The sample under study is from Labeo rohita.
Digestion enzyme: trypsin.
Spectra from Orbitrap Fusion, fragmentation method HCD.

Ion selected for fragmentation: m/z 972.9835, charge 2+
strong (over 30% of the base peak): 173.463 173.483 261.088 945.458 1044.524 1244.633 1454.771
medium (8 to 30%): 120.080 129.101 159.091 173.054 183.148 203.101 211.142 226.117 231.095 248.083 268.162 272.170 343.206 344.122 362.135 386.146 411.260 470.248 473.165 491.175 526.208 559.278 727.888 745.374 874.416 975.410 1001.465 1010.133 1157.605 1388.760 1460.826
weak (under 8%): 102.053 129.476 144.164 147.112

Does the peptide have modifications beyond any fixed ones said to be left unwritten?
None.

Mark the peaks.
272.17: y2+, 343.21: y3+, 559.28: y5+, 745.37: y7+, 874.42: y8+, 945.46: y9+, 1044.52: y10+, 1157.61: y11+, 1244.63: y12+, 1454.77: y14+, 727.89: y14++, 261.09: b2+, 362.14: b3+, 491.18: b4+, 344.12: b3-H2O+, 473.17: b4-H2O+, 183.15: int PI-CO, 203.10: int ET-CO, 211.14: int PI, 231.10: int ET, 411.26: int PISL, 102.05: Imm-E

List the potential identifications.
1. METEPISLVAESVSEAPR (99%)

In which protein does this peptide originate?
Smoothelin isoform X1 (ROHU_017647, A0A498NBN5), residues 184 to 201.